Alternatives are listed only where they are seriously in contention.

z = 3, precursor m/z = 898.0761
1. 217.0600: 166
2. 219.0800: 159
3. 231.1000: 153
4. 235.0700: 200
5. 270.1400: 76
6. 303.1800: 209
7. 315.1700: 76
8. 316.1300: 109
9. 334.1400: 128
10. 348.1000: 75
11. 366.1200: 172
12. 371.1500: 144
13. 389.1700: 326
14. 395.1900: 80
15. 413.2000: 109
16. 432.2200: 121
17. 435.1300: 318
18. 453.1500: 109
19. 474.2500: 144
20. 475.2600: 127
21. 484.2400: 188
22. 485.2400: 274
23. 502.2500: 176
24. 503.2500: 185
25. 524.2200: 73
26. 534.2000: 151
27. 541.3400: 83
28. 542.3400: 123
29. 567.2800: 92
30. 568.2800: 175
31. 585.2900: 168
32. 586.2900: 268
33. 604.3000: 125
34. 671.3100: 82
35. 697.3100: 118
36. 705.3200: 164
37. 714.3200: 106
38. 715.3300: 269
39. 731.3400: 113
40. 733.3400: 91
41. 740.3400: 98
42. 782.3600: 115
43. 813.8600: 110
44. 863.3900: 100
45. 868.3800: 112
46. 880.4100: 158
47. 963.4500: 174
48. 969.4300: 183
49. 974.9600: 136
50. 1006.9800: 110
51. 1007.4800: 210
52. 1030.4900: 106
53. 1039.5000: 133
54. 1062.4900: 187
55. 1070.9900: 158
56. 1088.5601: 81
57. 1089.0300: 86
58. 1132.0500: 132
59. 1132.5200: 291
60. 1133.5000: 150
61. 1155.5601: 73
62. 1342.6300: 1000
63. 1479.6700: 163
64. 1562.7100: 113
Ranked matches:
  SMM(+15.99)SVQSSLVM(+15.99)HPIYTYGSEEQR (75%)
  SM(+15.99)MSVQSSLVM(+15.99)HPIYTYGSEEQR (20%)
The peaks do not settle the modification site.
Neutral mass: 2691.206 Da
Fragment assignments for the first candidate: b2 219.0800, y2 303.1800, b3-H2O 348.1000, b3 366.1200, y3 432.2200, b4-H2O 435.1300, b4 453.1500, b5-H2O 534.2000, y6 705.3200, b13-H2O++ 715.3300, y12-H2O++ 731.3400, y12++ 740.3400, y13++ 813.8600, y14++ 863.3900, y7 868.3800, y16++ 963.4500, y8 969.4300, y17++ 1006.9800, y17++ isotope 1007.4800, y18-NH3++ 1062.4900, y18++ 1070.9900, y20-NH3++ 1155.5601, y11 1342.6300, y12 1479.6700

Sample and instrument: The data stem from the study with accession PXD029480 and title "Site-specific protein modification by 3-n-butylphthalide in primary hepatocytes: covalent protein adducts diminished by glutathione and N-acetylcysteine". The sample originates from Rattus norvegicus. Cleavage enzyme: trypsin. Analysis was carried out on Q Exactive HF-X.